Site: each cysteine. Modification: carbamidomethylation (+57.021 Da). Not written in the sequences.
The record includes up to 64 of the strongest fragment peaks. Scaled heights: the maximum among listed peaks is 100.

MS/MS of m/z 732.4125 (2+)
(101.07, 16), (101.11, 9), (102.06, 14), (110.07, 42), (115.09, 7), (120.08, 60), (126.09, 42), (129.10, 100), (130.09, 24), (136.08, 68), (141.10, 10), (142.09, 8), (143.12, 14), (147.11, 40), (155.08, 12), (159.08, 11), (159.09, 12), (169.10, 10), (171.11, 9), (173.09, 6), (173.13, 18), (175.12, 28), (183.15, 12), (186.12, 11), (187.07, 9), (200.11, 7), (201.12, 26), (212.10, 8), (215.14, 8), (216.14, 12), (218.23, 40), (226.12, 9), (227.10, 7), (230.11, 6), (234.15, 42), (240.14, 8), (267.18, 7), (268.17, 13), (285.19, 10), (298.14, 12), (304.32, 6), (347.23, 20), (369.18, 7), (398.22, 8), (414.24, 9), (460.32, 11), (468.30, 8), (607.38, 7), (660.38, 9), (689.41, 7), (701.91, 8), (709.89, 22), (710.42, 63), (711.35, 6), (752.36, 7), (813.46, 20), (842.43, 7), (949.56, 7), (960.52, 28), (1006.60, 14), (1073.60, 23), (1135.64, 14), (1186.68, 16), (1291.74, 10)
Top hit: KGVEGATK[+86.0004]FLLSK
Certainty: confident
Formula: C66H110N16O21 | Matched intensity: 36% | Bonds covered: 8 of 12 | Precursor neutral mass: 1462.810 Da | Residues whose order the peaks leave open: K1-G2, G5-K8
Explained peaks: 129.10 is y1-H2O, 120.08 is immonium F, 234.15 is y2, 147.11 is y1, 130.09 is y1-NH3, 347.23 is y3, 102.06 is immonium E, 268.17 is b3-NH3, 216.14 is y2-H2O, 186.12 is b2, 460.32 is y4, 169.10 is b2-NH3, 285.19 is b3, 101.11 is a1, 414.24 is b4, 212.10 is int. GAT-H2O, 607.38 is y5, 267.18 is b3-H2O, 230.11 is int. GAT

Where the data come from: In terms of species, the sample is from Zea mays. Recorded for this sample: strain: Qingnong-11; material: young leaves; time: four-leaf stage; setting: greenhouse, 25 °C; extract: anti-malonyllysine antibody enrichment of tryptic peptides. Digestion: trypsin. Spectra were acquired by HCD fragmentation; the instrument was Q Exactive Plus.